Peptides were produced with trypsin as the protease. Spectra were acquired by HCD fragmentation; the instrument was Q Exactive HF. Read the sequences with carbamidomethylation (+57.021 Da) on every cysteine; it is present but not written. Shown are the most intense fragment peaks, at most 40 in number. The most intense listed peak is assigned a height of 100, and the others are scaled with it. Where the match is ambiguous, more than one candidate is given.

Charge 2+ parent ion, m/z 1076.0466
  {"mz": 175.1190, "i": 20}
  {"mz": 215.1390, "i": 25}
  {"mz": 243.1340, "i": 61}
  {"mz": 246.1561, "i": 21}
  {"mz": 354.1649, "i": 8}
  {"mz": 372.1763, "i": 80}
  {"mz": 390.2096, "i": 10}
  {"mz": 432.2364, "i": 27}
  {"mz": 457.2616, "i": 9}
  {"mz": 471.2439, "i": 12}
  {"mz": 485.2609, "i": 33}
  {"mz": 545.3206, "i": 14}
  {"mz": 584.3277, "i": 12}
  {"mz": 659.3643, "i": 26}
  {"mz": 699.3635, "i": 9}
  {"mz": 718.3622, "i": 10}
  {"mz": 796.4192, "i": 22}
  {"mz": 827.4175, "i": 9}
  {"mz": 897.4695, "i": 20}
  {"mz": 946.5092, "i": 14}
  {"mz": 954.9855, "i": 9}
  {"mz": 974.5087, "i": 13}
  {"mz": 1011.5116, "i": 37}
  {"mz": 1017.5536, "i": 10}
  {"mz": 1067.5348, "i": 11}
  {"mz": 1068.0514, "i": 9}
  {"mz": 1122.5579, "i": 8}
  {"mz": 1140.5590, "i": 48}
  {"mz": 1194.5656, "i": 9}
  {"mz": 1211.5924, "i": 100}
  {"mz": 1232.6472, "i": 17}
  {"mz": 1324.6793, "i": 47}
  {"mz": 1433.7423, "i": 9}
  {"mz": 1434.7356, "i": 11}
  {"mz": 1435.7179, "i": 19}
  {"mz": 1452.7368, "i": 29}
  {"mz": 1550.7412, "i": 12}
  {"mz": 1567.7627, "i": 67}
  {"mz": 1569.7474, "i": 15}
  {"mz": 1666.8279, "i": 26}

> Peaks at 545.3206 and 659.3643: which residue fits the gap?
The spacing of 114.0437 matches asparagine (N), whose residue mass is 114.0429.

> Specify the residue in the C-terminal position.
R = arginine.

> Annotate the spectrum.
175.1190 = y1; 215.1390 = a2; 243.1340 = b2; 246.1561 = y2; 354.1649 = b3-H2O; 372.1763 = b3; 432.2364 = y3; 471.2439 = EELV internal; 485.2609 = b4; 545.3206 = y4; 584.3277 = b5; 659.3643 = y5; 699.3635 = b6; 718.3622 = y12-NH3^2+; 796.4192 = y6; 827.4175 = b7; 897.4695 = y7; 954.9855 = y16^2+; 1011.5116 = y8; 1067.5348 = precursor-NH3^2+; 1122.5579 = b10-H2O; 1194.5656 = y10-NH3; 1211.5924 = y10; 1324.6793 = y11; 1434.7356 = y12-H2O; 1435.7179 = y12-NH3; 1452.7368 = y12; 1550.7412 = y13-NH3; 1567.7627 = y13; 1666.8279 = y14

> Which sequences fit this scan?
LEELVDQLAENTHNLWAR (confidence 0.99)

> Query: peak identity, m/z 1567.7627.
The signal at m/z 1567.7627 corresponds to y13, namely the last 13 residues (DQLAENTHNLWAR), charge 1+.